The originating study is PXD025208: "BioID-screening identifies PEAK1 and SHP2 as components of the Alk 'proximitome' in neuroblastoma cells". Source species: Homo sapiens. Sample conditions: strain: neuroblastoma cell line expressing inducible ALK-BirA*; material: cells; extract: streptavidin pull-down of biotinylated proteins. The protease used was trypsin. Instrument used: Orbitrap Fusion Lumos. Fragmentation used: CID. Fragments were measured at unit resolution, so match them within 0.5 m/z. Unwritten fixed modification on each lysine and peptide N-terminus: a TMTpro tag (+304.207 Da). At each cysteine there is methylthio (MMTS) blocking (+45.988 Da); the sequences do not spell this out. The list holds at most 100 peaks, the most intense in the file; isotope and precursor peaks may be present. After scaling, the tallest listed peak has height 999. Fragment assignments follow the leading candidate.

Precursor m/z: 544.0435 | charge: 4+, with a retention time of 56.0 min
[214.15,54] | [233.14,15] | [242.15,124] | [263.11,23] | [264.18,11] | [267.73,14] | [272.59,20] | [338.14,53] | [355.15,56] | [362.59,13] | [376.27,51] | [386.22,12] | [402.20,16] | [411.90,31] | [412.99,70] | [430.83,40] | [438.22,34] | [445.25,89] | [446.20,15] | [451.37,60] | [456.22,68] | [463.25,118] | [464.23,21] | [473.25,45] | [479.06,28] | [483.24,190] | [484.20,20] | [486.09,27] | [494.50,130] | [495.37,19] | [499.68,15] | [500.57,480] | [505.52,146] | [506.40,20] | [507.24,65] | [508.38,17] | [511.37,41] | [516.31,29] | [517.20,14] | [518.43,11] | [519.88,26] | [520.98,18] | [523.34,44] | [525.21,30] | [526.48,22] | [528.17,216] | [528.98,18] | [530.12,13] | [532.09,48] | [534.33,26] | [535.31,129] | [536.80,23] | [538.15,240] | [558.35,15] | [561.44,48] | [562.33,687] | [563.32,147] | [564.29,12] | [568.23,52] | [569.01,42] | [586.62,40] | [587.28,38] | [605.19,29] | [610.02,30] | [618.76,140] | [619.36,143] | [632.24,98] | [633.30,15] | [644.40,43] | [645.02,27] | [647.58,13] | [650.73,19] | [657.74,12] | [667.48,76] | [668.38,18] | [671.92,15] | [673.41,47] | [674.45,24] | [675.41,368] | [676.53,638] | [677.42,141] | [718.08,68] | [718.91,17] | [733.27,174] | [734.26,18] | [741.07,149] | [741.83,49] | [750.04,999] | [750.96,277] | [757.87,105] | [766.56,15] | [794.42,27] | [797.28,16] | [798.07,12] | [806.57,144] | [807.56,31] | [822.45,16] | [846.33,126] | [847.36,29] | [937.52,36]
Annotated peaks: y4 = 473.25; y10^2+ = 618.76; y11^2+ = 676.53; y12^2+ = 750.04; y12^3+ = 500.57; y13^2+ = 806.57; y13^3+ = 538.15; b1 = 376.27; b2 = 463.25; b3 = 562.33; b4 = 675.41; b6 = 937.52; y12-H2O^2+ = 741.07; b2-H2O = 445.25; a3 = 534.33; b2-H2O M+1 = 446.20; b2 M+1 = 464.23; b3 M+1 = 563.32
Putative IDs:
- ASVLFDTM[Oxidation]QHHLALNR (very high)
Elemental formula: C89[13C]7H154N26[15N]2O27S
Share of listed intensity explained: 52%
Bonds covered: 7 of 15
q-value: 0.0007
From protein: Microtubule-associated protein 1B (MAP1B, P46821)
Species: Homo sapiens
Measured neutral mass: 2172.145 Da